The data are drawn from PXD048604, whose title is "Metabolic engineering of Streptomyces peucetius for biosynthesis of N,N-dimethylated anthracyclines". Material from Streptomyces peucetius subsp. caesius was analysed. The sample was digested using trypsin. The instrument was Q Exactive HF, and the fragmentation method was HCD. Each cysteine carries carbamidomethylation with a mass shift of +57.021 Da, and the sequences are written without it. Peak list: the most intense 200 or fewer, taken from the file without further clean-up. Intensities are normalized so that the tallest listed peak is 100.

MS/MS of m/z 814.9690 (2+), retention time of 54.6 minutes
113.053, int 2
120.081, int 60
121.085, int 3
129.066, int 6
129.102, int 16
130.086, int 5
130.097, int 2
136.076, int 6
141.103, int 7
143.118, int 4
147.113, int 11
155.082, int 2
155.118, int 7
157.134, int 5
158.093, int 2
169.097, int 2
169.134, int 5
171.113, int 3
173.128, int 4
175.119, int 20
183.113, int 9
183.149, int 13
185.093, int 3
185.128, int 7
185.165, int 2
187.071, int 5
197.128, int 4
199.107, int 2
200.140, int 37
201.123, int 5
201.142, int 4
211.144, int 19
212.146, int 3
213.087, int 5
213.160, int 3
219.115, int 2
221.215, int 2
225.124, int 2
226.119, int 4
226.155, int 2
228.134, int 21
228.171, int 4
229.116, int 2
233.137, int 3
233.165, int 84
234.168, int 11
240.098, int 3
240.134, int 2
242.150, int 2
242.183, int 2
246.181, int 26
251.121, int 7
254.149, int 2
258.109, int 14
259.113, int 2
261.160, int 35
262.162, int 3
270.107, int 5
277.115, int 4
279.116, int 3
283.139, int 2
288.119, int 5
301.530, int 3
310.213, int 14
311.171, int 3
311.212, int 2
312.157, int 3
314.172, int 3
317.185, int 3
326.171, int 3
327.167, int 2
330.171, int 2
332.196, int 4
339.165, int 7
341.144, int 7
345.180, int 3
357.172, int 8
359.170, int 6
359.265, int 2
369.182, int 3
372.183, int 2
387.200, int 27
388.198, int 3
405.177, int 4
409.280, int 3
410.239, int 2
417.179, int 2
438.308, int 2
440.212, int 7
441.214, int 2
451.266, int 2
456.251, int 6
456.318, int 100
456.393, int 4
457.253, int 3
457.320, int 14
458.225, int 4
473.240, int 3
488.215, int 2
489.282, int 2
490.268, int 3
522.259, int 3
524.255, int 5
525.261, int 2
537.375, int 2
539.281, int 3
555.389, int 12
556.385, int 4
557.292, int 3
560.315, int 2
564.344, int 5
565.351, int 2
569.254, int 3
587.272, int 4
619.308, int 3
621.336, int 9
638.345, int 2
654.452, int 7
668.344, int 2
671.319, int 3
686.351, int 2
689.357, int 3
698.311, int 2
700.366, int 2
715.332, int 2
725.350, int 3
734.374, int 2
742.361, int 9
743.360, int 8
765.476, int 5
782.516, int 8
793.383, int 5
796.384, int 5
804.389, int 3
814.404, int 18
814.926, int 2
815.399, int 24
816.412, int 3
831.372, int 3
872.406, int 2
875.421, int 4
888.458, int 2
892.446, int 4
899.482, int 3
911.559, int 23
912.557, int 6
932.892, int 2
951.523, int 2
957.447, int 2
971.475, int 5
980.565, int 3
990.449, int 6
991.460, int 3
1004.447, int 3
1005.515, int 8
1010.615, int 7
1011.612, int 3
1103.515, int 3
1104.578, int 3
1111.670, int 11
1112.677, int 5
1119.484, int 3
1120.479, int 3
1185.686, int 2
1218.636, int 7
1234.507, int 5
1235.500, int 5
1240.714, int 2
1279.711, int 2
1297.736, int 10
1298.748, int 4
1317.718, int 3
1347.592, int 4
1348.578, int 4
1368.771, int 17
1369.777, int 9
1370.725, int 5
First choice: FIAGETVEQVVPIVK
Confidence in the match: 99%
Next best: none found
Modifications: none
Elemental formula: C76H125N17O22
Mass error: +3.0 ppm
Matched intensity: 59%
Bond coverage: 13 of 14
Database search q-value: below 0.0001
Source protein: proline dehydrogenase (OGH68_26090, A0ABY6IC61)
Position in protein: 32-46
Protein's organism: Streptomyces peucetius
Neutral mass: 1627.923 Da
Fragment annotation: immonium F = 120.081; immonium F iso1 = 121.085; internal AG = 129.066; y1-18 = 129.102; y1-17 = 130.086; y1 = 147.113; internal IA-28 = 157.134; internal VP-28 = 169.134; internal TV-28 = 173.128; internal TV-18 = 183.113; internal PI-28 = 183.149; internal IA = 185.128; internal IV-28 = 185.165; internal VP = 197.128; internal QV-28 = 200.140; internal TV = 201.123; internal QV-28 iso1 = 201.142; internal PI = 211.144; internal PI iso1 = 212.146; internal IV = 213.160; internal QV = 228.134; y2-18 = 228.171; internal VE = 229.116; a2 = 233.165; a2 iso1 = 234.168; internal EQ-18 = 240.098; internal IAG = 242.150; y2 = 246.181; internal EQ = 258.109; internal EQ iso1 = 259.113; b2 = 261.160; b2 iso1 = 262.162; internal VPI = 310.213; b3 = 332.196; y3 = 359.265; internal VVPI = 409.280; y4-18 = 438.308; y4 = 456.318; y4 iso1 = 457.320; internal TVEQ = 458.225; y5 = 555.389; b6 = 619.308; y6 = 654.452; b7-18 = 700.366; y7-17 = 765.476; y7 = 782.516; y8 = 911.559; y8 iso1 = 912.557; y9 = 1010.615; y9 iso1 = 1011.612; y10 = 1111.670; y10 iso1 = 1112.677; y11 = 1240.714; y12-18 = 1279.711; y12 = 1297.736; y12 iso1 = 1298.748; y13 = 1368.771; y13 iso1 = 1369.777
Probable co-eluting peptide: EGTFEPKPGALPLLDADEAAATAR, charge 3, m/z 814.09; its peaks: y1 = 175.119; b2 = 187.071; b3 = 288.119; y5 = 489.282; y6 = 560.315; y7 = 689.357; y8 = 804.389; y9 = 875.421; y10 = 990.449